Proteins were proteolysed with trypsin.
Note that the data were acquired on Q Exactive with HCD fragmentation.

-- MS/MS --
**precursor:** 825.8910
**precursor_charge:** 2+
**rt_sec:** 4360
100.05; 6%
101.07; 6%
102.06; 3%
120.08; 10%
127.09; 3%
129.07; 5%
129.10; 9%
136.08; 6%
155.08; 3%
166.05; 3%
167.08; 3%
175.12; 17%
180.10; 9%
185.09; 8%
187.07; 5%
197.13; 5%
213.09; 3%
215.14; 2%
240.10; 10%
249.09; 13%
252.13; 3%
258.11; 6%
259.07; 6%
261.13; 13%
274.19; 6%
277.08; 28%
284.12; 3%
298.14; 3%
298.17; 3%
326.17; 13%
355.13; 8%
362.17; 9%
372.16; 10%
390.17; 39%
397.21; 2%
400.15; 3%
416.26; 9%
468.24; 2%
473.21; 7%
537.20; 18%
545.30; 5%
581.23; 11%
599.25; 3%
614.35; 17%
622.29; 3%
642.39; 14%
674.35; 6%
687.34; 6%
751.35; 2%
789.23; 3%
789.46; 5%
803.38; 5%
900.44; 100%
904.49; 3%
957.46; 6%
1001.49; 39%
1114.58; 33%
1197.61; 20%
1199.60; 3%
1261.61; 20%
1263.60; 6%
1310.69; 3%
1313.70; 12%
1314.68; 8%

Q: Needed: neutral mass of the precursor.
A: 1649.767 Da, from (m/z − 1.00728) × 2.

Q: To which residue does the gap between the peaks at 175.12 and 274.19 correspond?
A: They sit 99.07 apart, and that matches valine (V) (residue mass 99.07).

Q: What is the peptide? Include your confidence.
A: M(+15.99)EIM(+15.99)LTPEEEAAVR (0.99)

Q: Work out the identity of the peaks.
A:
102.06	imm(E)
175.12	y1
197.13	internal LT-H2O
213.09	b2-CH4SO
215.14	internal LT
249.09	a2
259.07	b2-H2O
261.13	internal IM(+15.99)
274.19	y2
277.08	b2
326.17	b3-CH4SO
362.17	a3
372.16	b3-H2O
390.17	b3
416.26	y4
473.21	b4-CH4SO
537.20	b4
545.30	y5
674.35	y6
687.34	b6-CH4SO
803.38	y7
900.44	y8
1001.49	y9
1114.58	y10
1197.61	y11-CH4SO
1261.61	y11
1310.69	y12-CH4SO

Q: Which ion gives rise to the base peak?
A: The m/z 900.44 peak is y8, meaning the last 8 residues (PEEEAAVR), charge 1+.

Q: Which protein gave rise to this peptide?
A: Ubiquitin receptor RAD23 (D9Q98_002344, A0A9D4Z0N1), residues 334 to 347.

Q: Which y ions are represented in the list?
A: y1, y2, y4, y5, y6, y7, y8, y9, y10 and y11.

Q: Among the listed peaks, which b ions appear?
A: b2, b3 and b4.